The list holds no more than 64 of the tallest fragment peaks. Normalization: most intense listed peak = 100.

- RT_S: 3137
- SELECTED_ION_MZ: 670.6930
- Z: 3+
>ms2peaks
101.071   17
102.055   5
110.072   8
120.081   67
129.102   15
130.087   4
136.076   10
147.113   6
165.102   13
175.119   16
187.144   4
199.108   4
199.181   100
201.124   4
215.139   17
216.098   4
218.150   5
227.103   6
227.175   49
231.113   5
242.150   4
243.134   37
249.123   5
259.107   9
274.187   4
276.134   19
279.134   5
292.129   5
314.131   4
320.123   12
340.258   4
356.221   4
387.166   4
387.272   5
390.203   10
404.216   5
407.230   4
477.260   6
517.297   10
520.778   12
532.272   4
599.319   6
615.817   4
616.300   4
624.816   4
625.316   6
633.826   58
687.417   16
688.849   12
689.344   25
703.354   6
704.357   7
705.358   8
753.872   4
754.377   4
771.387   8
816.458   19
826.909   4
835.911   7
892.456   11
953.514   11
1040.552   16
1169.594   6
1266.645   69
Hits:
* LILEFQPESHESNVLVR - 0.99
Modified residues: none; Bond coverage: 12 of 16; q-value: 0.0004; Order not fixed by the main ion series: F5-Q6, S12-V14
Interpreted peaks: 175.119 y1 | 274.187 y2 | 387.272 y3 | 687.417 y6 | 816.458 y7 | 953.514 y8 | 477.260 y8++ | 1040.552 y9 | 520.778 y9++ | 1169.594 y10 | 1266.645 y11 | 633.826 y11++ | 771.387 y13++ | 835.911 y14++ | 892.456 y15++ | 227.175 b2 | 340.258 b3 | 624.816 y11-H2O++ | 625.316 y11-NH3++ | 688.849 y12-H2O++ | 689.344 y12-NH3++ | 826.909 y14-H2O++ | 753.872 b13-H2O++ | 199.181 a2 | 199.108 int. PE-CO | 215.139 int. LE-CO | 227.103 int. PE | 243.134 int. LE | 276.134 int. FQ | 356.221 int. ILE | 390.203 int. LEF | 101.071 imm Q | 102.055 imm E | 110.072 imm H | 120.081 imm F | 754.377 b13-H2O++ iso1

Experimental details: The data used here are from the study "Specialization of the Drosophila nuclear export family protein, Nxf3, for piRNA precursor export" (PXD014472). The sample material stems from Drosophila melanogaster. The enzyme used for digestion was trypsin. The instrument in this experiment was Q Exactive HF; ions were fragmented by HCD.